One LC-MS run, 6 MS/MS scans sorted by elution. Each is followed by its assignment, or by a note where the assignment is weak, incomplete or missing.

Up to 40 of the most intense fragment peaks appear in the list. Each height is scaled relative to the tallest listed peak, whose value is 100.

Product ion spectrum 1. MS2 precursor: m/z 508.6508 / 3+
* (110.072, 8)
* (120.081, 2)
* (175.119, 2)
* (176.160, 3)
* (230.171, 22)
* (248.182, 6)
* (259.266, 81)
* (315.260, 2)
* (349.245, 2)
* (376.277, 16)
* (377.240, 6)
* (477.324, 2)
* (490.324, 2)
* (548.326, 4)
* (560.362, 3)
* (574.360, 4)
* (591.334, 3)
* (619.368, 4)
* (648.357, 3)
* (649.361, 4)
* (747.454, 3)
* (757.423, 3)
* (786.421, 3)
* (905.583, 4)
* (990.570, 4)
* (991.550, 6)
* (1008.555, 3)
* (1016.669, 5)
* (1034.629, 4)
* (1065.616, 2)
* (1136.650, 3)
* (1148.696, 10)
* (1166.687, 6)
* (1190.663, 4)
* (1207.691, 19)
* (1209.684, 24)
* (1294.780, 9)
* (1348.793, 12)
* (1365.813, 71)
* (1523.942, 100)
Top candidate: (tmt)-FLEK(tmt)GDK(tmt) - 0.90
PTMs: a TMT 6/10/11-plex tag on the N-terminus, a TMT 6/10/11-plex tag on K4 and a TMT 6/10/11-plex tag on K7
Elemental formula: C62[13C]12H121N12[15N]3O18
Monoisotopic mass: 1522.9328 Da
Fragment annotation: 120.081 (Imm-F); 230.171 (intact tag); 349.245 (a1); 376.277 (y1); 377.240 (b1); 490.324 (b2); 548.326 (y3); 574.360 (y6²⁺); 619.368 (b3); 905.583 (y4); 1034.629 (y5); 1523.942 (precursor)

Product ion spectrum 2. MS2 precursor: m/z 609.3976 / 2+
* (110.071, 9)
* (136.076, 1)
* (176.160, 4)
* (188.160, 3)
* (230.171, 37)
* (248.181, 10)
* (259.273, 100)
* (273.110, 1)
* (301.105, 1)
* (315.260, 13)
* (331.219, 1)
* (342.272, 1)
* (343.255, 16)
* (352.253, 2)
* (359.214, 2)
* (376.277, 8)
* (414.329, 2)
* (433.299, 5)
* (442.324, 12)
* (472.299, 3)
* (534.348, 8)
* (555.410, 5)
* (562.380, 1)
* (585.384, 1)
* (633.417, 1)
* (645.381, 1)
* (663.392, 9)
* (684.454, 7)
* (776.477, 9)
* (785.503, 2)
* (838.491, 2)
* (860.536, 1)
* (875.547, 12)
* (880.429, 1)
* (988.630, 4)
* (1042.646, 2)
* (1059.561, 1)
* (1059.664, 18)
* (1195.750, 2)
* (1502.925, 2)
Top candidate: (tmt)-IVIETGK(tmt) - 0.99
PTMs: a TMT 6/10/11-plex tag on the N-terminus and a TMT 6/10/11-plex tag on K7
Elemental formula: C50[13C]8H102N10[15N]2O15
Monoisotopic mass: 1216.7797 Da
Fragment annotation: 230.171 (intact tag); 315.260 (a1); 343.255 (b1); 376.277 (y1); 414.329 (a2); 433.299 (y2); 442.324 (b2); 534.348 (y3); 555.410 (b3); 645.381 (y4-H2O); 663.392 (y4); 684.454 (b4); 776.477 (y5); 785.503 (b5); 875.547 (y6)

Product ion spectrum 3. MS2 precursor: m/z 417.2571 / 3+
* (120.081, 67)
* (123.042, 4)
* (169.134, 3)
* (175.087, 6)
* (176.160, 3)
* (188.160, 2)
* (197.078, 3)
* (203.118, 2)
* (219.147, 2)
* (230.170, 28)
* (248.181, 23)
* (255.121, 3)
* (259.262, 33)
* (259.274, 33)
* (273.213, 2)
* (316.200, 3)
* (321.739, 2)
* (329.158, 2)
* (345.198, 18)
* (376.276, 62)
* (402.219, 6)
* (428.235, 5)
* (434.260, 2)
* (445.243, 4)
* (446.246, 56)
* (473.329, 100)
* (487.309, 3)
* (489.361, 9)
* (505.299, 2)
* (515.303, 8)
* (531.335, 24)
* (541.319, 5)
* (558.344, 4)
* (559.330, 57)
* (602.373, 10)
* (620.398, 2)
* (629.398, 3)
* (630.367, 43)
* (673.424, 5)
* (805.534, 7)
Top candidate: (tmt)-DTIAFPK(tmt) - 0.99
PTMs: a TMT 6/10/11-plex tag on the N-terminus and a TMT 6/10/11-plex tag on K7
Elemental formula: C53[13C]8H98N10[15N]2O15
Monoisotopic mass: 1248.7484 Da
Fragment annotation: 120.081 (Imm-F); 230.170 (intact tag); 345.198 (b1); 376.276 (y1); 428.235 (b2-H2O); 446.246 (b2); 473.329 (y2); 531.335 (a3); 541.319 (b3-H2O); 559.330 (b3); 602.373 (a4); 620.398 (y3); 630.367 (b4); 673.424 (y4-H2O)

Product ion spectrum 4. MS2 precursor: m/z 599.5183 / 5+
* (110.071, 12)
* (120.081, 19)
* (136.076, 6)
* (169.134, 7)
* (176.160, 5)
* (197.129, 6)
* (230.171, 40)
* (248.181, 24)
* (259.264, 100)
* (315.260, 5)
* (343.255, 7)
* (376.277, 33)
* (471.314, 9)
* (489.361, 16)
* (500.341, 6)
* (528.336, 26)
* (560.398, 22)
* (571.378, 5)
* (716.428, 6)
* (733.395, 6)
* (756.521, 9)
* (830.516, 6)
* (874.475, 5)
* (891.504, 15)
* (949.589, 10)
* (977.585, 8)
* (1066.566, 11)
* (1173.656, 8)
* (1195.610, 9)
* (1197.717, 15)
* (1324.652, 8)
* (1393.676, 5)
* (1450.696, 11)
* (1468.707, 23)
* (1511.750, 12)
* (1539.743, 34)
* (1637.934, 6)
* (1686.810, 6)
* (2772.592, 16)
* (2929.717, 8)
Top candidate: (tmt)-VGAQNM(ox)HFEESGAFTGEISPVALK(tmt) - 0.60
Fragment annotation: 110.071 (Imm-H); 120.081 (Imm-F); 230.171 (intact tag); 376.277 (y1); 489.361 (y2); 560.398 (y3); 756.521 (y5); 1066.566 (b8-CH4SO); 1195.610 (b9-CH4SO); 1324.652 (y23-NH3²⁺); 1468.707 (b12-CH4SO); 1539.743 (b13-CH4SO); 1686.810 (b14-CH4SO)

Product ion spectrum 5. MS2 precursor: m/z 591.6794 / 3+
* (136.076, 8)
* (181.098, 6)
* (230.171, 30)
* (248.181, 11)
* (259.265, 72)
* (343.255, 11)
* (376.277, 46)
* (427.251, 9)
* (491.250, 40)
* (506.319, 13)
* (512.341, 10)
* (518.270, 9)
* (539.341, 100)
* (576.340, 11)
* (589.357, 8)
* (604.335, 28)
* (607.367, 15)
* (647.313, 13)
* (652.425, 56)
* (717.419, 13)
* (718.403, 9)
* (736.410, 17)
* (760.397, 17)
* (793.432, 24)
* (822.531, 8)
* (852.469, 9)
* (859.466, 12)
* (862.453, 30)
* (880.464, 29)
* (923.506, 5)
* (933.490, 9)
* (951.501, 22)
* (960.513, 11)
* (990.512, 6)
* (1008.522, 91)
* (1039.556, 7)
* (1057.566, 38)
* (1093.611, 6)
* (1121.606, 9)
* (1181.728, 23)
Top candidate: (tmt)-LYTEGSAGIIYK(tmt) - 0.99
PTMs: a TMT 6/10/11-plex tag on the N-terminus and a TMT 6/10/11-plex tag on K12
Elemental formula: C77[13C]8H135N15[15N]2O23
Monoisotopic mass: 1772.0126 Da
Fragment annotation: 136.076 (Imm-Y); 230.171 (intact tag); 343.255 (b1); 376.277 (y1); 506.319 (b2); 539.341 (y2); 589.357 (b3-H2O); 607.367 (b3); 652.425 (y3); 718.403 (b4-H2O); 736.410 (b4); 793.432 (b5); 822.531 (y5); 852.469 (a6); 862.453 (b6-H2O); 880.464 (b6); 923.506 (a7); 933.490 (b7-H2O); 951.501 (b7); 990.512 (b8-H2O); 1008.522 (b8); 1093.611 (a9); 1121.606 (b9)
Further peaks fit a co-eluting peptide: (tmt)-M(ox)NLIPTVIEQTNR (3+), giving 491.250 (b2); 518.270 (y4); 604.335 (b3); 647.313 (y5); 717.419 (b4); 760.397 (y6); 859.466 (y7); 960.513 (y8); 1057.566 (y9)

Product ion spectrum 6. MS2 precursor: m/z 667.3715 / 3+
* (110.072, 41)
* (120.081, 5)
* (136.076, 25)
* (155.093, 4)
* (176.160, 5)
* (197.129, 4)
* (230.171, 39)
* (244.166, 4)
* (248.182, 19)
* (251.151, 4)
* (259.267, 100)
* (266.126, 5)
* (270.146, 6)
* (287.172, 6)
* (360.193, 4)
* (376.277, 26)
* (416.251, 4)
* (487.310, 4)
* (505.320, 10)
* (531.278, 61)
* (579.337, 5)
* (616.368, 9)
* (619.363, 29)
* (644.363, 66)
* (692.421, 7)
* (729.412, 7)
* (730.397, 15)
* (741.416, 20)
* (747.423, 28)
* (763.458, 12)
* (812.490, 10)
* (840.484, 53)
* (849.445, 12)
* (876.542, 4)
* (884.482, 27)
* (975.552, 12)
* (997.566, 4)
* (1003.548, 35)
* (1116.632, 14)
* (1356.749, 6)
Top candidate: (tmt)-WDIPVYLHQNEK(tmt) - 0.99
PTMs: a TMT 6/10/11-plex tag on the N-terminus and a TMT 6/10/11-plex tag on K12
Elemental formula: C88[13C]8H144N20[15N]2O24
Monoisotopic mass: 1999.0933 Da
Fragment annotation: 110.072 (Imm-H); 136.076 (Imm-Y); 197.129 (internal PV); 230.171 (intact tag); 251.151 (internal LH); 266.126 (internal HQ); 360.193 (internal PVY); 376.277 (y1); 416.251 (b1); 487.310 (y2-H2O); 505.320 (y2); 531.278 (b2); 616.368 (a3); 619.363 (y3); 644.363 (b3); 729.412 (y4-H2O); 730.397 (y4-NH3); 741.416 (b4); 747.423 (y4); 812.490 (a5); 840.484 (b5); 884.482 (y5); 975.552 (a6); 997.566 (y6); 1003.548 (b6); 1116.632 (b7); 1356.749 (y9)

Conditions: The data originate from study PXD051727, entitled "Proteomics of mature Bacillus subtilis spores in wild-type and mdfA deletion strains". The specimen is from Bacillus subtilis PY79. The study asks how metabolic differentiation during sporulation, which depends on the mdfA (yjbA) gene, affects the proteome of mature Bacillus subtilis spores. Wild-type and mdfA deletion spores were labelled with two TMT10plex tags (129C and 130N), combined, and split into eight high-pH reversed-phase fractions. The sample: strain: PY79; material: mature spores; extract: high pH reversed-phase peptide fraction; fraction: 5. Digestion: trypsin. The spectra were recorded on Orbitrap Fusion.